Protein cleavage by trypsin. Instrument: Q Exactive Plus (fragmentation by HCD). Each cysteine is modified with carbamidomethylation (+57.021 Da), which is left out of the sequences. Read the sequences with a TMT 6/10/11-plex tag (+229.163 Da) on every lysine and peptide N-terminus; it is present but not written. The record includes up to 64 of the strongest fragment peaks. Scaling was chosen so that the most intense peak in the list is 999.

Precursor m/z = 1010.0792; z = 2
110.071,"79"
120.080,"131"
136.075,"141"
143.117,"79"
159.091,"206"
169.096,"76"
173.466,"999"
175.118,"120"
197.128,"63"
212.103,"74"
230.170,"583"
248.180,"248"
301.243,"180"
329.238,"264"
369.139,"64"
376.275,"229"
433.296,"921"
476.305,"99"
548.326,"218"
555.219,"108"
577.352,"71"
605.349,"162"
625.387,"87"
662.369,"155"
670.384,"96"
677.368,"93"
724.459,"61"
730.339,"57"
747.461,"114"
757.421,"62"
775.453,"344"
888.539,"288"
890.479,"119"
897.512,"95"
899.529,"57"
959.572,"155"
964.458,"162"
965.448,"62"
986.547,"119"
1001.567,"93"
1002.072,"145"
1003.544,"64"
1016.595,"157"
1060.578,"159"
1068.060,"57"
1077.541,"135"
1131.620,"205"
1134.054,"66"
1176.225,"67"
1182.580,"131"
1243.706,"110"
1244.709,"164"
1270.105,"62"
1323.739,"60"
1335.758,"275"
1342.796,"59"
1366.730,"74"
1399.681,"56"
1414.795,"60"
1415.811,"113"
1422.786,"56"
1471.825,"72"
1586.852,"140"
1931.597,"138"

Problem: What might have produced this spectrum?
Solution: VFEGIIAGLNVEN[+0.9840]GK
ID confidence: confident
Next best: none close

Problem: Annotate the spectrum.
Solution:
- 120.08: immonium F
- 230.17: whole tag
- 301.24: a1
- 329.24: b1
- 376.28: y1
- 433.30: y2
- 476.31: b2
- 548.33: y3
- 577.35: a3
- 605.35: b3
- 662.37: b4
- 670.38: y11-H2O^2+
- 677.37: y4
- 747.46: a5
- 775.45: b5
- 888.54: b6
- 890.48: y6
- 959.57: b7
- 986.55: y7-NH3
- 1001.57: p-NH3^2+
- 1002.07: p-NH3^2+ 13C
- 1003.54: y7
- 1016.60: b8
- 1060.58: y8
- 1131.62: y9
- 1243.71: b10
- 1244.71: y10
- 1342.80: b11
- 1414.80: y12
- 1471.83: b12
- 1586.85: b13

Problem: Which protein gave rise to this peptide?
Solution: 5'-nucleotidase-like protein (CTHT_0072030, G0SFT2, Chaetomium thermophilum), residues 434 to 448.

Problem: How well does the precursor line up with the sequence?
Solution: The calculated m/z is 1010.0800, so the error is -0.8 ppm.